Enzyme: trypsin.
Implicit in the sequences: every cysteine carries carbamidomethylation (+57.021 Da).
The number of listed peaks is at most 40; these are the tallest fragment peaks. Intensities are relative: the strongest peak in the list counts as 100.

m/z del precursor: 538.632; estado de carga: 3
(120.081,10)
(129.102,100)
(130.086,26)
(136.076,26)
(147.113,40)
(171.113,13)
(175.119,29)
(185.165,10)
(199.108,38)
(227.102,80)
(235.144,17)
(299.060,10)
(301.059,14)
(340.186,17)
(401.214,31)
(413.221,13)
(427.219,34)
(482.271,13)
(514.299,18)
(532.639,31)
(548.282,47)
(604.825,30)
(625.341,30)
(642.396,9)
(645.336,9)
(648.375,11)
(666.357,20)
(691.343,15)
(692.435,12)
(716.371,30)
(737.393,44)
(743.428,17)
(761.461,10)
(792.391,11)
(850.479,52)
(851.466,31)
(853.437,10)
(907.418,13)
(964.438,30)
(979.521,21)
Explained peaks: 147.113 y1 +K; 648.375 y5; 761.461 y6 +I; 482.271 b4; 645.336 b5 +Y; 716.371 b6 +A; 853.437 b7 +H; 427.219 b7 2+; 548.282 b9 2+ +IE; 604.825 b10 2+ +L; 129.102 y1-H2O; 130.086 y1-NH3; 175.119 b3-H2O 2+; 136.076 immonium Y
Plausible peptides:
1. IRPDYAHIELMKK | near certain, 99%
PTMs: none | Matched intensity: 41% | Neutral mass: 1612.874 Da | Stretches of unproven order: I1-D4, M11-K12